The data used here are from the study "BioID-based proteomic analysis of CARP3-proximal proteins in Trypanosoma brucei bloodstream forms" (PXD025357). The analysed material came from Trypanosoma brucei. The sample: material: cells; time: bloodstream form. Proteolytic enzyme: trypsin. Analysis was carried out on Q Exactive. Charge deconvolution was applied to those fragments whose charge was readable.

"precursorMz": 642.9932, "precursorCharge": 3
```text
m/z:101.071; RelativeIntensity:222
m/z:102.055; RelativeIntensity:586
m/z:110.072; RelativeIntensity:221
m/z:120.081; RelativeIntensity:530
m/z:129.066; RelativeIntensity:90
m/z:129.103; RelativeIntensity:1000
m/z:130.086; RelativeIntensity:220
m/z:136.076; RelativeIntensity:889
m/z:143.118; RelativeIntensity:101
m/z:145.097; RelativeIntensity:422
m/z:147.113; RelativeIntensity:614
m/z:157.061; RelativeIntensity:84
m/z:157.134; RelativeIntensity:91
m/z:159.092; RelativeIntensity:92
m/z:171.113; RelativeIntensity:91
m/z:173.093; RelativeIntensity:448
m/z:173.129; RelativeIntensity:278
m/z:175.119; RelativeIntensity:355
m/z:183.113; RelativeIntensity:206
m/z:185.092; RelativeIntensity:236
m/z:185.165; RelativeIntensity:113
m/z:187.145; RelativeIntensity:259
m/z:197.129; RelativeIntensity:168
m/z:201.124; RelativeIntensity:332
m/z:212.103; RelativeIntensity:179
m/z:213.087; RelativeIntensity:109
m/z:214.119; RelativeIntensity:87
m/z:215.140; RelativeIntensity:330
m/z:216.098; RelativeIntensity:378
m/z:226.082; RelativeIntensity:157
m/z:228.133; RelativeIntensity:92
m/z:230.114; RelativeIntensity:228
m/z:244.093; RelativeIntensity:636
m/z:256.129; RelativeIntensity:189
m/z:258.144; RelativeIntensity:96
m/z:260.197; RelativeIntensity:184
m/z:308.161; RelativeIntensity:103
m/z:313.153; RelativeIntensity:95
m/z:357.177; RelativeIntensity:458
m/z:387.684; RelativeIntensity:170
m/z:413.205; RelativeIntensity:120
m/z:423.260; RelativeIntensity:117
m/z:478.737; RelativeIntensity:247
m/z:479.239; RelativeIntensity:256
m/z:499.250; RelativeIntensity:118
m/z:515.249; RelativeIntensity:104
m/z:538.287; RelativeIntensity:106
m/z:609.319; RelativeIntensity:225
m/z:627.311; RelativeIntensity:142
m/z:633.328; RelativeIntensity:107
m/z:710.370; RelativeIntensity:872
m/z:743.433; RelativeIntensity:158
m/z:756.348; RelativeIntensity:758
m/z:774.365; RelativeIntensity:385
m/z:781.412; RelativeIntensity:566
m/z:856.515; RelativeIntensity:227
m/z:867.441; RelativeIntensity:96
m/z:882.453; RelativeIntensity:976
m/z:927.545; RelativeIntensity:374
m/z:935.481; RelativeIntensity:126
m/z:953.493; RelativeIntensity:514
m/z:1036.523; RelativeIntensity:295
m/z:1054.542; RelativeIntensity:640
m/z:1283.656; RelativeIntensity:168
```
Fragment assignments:
* 147.113 = y1
* 260.197 = y2
* 423.260 = y3
* 538.287 = y4
* 609.319 = y5
* 710.370 = y6
* 781.412 = y7
* 882.453 = y8
* 953.493 = y9
* 1054.542 = y10
* 230.114 = b2
* 774.365 = b7
* 129.103 = y1-H2O
* 130.086 = y1-NH3
* 935.481 = y9-H2O
* 1036.523 = y10-H2O
* 212.103 = b2-H2O
* 213.087 = b2-NH3
* 413.205 = b4-NH3
* 499.250 = b5-H2O
* 627.311 = b6-H2O
* 756.348 = b7-H2O
* 101.071 = a1
* 145.097 = int TA-CO
* 173.093 = int TA
* 173.129 = int LS-CO
* 183.113 = int LS-H2O
* 187.145 = int TL-CO
* 197.129 = int TL-H2O
* 201.124 = int LS
* 215.140 = int TL
* 216.098 = int SQ
* 357.177 = int QEV
* 102.055 = Imm-E
* 136.076 = Imm-Y
Best hit: QTLSSQEVTATATAS(fo)YLK
Posterior probability: 0.90
Lower-ranked matches: -
Calculated monoisotopic mass: 1925.9582 Da
Precursor error: -0.2 ppm
Backbone bonds with an ion: 12 of 17
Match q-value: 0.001
Source protein: Variant surface glycoprotein MITAT 1.2 (P26332)
Taxon: Trypanosoma brucei
Measured neutral mass: 1925.958 Da